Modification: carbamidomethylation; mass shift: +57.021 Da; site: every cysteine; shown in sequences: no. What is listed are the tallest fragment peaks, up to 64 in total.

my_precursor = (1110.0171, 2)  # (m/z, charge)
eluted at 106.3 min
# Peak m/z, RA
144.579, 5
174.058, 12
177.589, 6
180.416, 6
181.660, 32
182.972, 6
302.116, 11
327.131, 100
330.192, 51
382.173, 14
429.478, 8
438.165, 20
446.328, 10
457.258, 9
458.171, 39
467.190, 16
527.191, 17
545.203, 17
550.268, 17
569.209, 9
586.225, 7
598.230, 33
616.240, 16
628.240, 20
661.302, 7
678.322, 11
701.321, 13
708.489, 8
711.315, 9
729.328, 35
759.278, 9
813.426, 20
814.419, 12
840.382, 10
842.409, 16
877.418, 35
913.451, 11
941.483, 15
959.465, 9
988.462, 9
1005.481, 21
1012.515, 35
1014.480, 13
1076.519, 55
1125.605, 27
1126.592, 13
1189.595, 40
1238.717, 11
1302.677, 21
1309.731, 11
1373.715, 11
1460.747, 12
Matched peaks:
550.27 y4
678.32 y5 +Q
877.42 y7 +AQ
1005.48 y8 +Q
1076.52 y9 +A
1189.60 y10 +L
1302.68 y11 +L
1373.72 y12 +A
1460.75 y13 +S
959.47 y18^2
174.06 b1 +(+42.01)-M
302.12 b2 +Q
628.24 b6
759.28 b7 +M
661.30 y5-NH3
941.48 y8-CH4SO
1012.52 y9-CH4SO
1125.61 y10-CH4SO
1014.48 y19-H2O^2
327.13 PGGD internal
458.17 PGGDM internal
545.20 PGGDMS internal
Proposed sequence: (+42.01)-MQPGGDMSALLAQAQQM(+15.99)QQK
Estimated confidence: 99%
Precursor error: +0.7 ppm | Intensity explained: 55% | Bonds covered: 12 of 19 | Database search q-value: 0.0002 | Protein match: Nucleoid-associated protein Rv3716c (Rv3716c, P9WNR9) | Taxon: Mycobacterium tuberculosis | Order not shown by the fragments: P3-D6, A14-Q15, M17-K20

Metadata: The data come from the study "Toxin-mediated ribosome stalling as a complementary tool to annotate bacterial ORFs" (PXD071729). Sample source (organism): Mycobacterium tuberculosis H37Rv. Protease: trypsin. Instrument | Orbitrap Eclipse.